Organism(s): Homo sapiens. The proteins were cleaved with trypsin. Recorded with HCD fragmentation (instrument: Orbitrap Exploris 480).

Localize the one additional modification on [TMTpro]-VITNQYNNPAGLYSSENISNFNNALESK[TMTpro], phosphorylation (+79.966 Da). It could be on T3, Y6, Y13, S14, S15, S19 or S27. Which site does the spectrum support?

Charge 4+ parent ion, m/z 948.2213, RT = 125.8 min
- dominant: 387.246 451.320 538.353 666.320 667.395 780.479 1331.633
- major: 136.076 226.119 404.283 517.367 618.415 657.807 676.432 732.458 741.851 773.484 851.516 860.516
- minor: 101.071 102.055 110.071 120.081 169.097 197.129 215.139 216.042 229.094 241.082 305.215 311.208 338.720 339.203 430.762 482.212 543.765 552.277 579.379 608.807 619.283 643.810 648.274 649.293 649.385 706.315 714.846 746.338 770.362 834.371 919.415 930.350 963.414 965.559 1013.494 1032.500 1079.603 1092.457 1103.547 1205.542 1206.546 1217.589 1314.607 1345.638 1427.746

With the modification at Y6, the peptide reads [TMTpro]-VITNQY[Phospho]NNPAGLYSSENISNFNNALESK[TMTpro]. Looking at b3+ at 618.415, b4+ at 732.458 and b5+ at 860.516, the match is with Y6, not with T3. Modification at Y6 explains b6+ at 1103.547, b7+ at 1217.589 and b8+ at 1331.633; modification at Y13 does not. b6+ at 1103.547, b7+ at 1217.589 and b8+ at 1331.633: consistent with Y6, not with S14.

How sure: secure
Explained peaks:
mz,ion
538.353,y2+
667.395,y3+
780.479,y4+
451.320,y1+
1331.633,b8+
517.367,b2+
404.283,b1+
860.516,b5+
136.076,immonium Y
618.415,b3+
851.516,y5+
732.458,b4+
226.119,int(PAG)
120.081,immonium F
1103.547,b6+
102.055,immonium E
1314.607,b8-NH3+
1217.589,b7+
965.559,y6+
101.071,immonium Q
1427.746,y10+
649.385,y3-H2O+
1079.603,y7+
169.097,int(PA)
339.203,int(PAGL)
216.042,immonium Y(ph)
215.139,int(IT)
305.215,cleaved tag
197.129,int(IT-H2O)
229.094,int(NN)